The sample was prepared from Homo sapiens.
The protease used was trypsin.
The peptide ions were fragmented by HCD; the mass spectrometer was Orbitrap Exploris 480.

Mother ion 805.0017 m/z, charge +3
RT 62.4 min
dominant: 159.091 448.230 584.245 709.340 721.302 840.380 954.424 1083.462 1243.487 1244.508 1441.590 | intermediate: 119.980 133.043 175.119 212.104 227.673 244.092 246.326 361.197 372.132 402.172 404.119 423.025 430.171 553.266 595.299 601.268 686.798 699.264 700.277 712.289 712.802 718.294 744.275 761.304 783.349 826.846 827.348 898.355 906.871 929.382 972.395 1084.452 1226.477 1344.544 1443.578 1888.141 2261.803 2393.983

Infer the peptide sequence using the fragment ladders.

For the precursor at m/z 805.0017 in charge state 3+, the neutral mass is 2411.983 Da.

Reading the y ions from the C-terminus, with water plus a proton (19.018) as the start:
y1 175.119: +156.101 = R
y2 361.197: +186.078 = W
y3 448.230: +87.033 = S
y4 595.299: +147.069 = F
y5 709.340: +114.041 = N
y6 840.380: +131.040 = M
y7 954.424: +114.044 = N
y8 1083.462: +129.038 = E
y9 1243.487: +160.025 = C(+57.02)
y10 1344.544: +101.057 = T
y11 1441.590: +97.046 = P
Gap from the last y ion to MH+: 971.40 = residues left unassigned

Starting from a proton (1.007), the b series reads from the N-terminus:
b? 244.092: +243.085 = a gap that fits D + Q, or E + N, or G + W (order open)
b? 430.171: +186.079 = W
b? 601.268: +171.097 = K(+43.01)
b? 761.304: +160.036 = C(+57.02)
b? 972.395: +211.091 = a gap that fits N + P (order open)

What the steps support is {243.085}WK[Carbamyl]C[Carbamidomethyl]{211.091}PTC[Carbamidomethyl]ENMNFSWR; they leave the rest open.

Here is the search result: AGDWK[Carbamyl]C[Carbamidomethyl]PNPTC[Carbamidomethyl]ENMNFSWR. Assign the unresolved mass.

The gap of 243.085 is AGD, calculated 243.086.
The gap of 211.091 is PN, calculated 211.096.
Whole peptide: calculated 2411.983 Da, measured 2411.983.

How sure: 0.90
Explained peaks: [(1243.487, "y9"), (709.340, "y5"), (1083.462, "y8"), (954.424, "y7"), (721.302, "y11²⁺"), (159.091, "Imm-W"), (448.230, "y3"), (584.245, "b5-NH3"), (1441.590, "y11"), (840.380, "y6"), (744.275, "b6-NH3"), (595.299, "y4"), (906.871, "y14²⁺"), (972.395, "b8"), (133.043, "Imm-C(cam)"), (827.348, "y13²⁺+i"), (430.171, "b4"), (761.304, "b6"), (826.846, "y13²⁺"), (372.132, "internal C[Carbamidomethyl]PN"), (244.092, "b3"), (712.289, "y11-H2O²⁺"), (212.104, "internal PN"), (601.268, "b5"), (1226.477, "y9-NH3"), (898.355, "y14-NH3²⁺"), (404.119, "internal C[Carbamidomethyl]EN"), (361.197, "y2"), (1344.544, "y10"), (175.119, "y1")]